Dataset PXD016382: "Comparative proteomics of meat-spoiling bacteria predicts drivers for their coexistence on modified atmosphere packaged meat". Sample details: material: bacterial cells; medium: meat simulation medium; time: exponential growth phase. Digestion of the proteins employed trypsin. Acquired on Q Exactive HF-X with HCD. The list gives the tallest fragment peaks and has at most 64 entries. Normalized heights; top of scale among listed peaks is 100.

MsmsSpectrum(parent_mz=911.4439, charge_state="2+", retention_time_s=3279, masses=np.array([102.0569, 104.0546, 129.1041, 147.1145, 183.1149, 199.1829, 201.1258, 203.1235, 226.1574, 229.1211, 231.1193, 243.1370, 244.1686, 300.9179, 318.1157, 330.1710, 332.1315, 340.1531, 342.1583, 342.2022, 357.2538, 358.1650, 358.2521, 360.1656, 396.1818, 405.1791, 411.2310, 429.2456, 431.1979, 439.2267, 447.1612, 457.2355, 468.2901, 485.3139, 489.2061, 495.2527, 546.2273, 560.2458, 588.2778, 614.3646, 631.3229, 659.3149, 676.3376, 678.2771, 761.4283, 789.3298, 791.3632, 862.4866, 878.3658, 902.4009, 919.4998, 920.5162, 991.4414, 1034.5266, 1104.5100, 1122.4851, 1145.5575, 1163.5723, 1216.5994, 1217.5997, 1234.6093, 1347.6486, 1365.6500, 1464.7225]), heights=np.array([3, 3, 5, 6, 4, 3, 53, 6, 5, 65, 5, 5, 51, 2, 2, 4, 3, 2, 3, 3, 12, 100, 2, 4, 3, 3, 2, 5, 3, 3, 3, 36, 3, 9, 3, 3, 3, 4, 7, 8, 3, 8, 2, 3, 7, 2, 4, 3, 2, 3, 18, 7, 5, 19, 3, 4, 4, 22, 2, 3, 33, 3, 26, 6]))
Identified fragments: y1 147.1145 | y2 244.1686 | y3 357.2538 | y4 485.3139 | y5 614.3646 | y6 761.4283 | y8 919.4998 | y9 1034.5266 | y10 1163.5723 | y11 1234.6093 | y12 1365.6500 | y13 1464.7225 | b2 229.1211 | b3 358.1650 | b4 457.2355 | b5 588.2778 | b6 659.3149 | y1-18 129.1041 | y2-18 226.1574 | y4-17 468.2901 | y10-18 1145.5575 | y11-18 1216.5994 | y12-18 1347.6486 | b3-18 340.1531 | b4-18 439.2267 | a2 201.1258 | a3 330.1710 | a6 631.3229 | int VM-28 203.1235 | int VM 231.1193 | int LE 243.1370 | int MAE 332.1315 | int EVM 360.1656 | int FEQ 405.1791 | int EVMA 431.1979 | int MAED 447.1612 | Imm-E 102.0569 | Imm-M 104.0546 | y11-18 M+1 1217.5997
Candidate: DLEVMAEDGTFEQLPK
Estimated confidence: 99%
Error: +12.6 ppm; Share of listed intensity explained: 87%; Bonds covered: 13 of 15; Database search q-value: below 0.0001; Order taken from the database: D1-L2, G9-T10